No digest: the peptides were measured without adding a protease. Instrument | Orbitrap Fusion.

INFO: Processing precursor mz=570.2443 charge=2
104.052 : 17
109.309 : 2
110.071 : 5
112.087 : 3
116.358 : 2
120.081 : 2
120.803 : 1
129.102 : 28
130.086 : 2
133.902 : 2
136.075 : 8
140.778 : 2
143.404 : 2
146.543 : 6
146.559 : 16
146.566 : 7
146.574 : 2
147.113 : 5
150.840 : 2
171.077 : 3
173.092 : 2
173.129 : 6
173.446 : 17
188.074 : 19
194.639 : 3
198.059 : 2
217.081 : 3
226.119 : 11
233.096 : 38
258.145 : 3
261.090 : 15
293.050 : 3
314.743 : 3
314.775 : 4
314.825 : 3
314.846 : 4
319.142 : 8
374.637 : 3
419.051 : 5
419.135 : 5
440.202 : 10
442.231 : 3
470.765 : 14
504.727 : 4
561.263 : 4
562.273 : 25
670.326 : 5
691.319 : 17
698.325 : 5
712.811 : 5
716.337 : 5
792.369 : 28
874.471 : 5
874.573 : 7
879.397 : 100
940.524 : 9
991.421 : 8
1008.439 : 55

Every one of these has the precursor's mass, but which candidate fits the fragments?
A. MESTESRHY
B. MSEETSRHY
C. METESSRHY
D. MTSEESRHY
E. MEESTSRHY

Candidate A: MESTESRHY. Series b and y, matched ions: 9 for A, 5 for B, 7 for C, 6 for D and 7 for E.

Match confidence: very high
What each peak is: y2 = 319.142 | y4 = 562.273 | y5 = 691.319 | y6 = 792.369 | y7 = 879.397 | y7^2 = 440.202 | y8 = 1008.439 | y8^2 = 504.727 | b2 = 261.090 | y8-NH3 = 991.421 | a2 = 233.096 | internal-ES = 217.081 | immonium M = 104.052 | immonium H = 110.071 | immonium R-NH3 = 112.087 | immonium Y = 136.075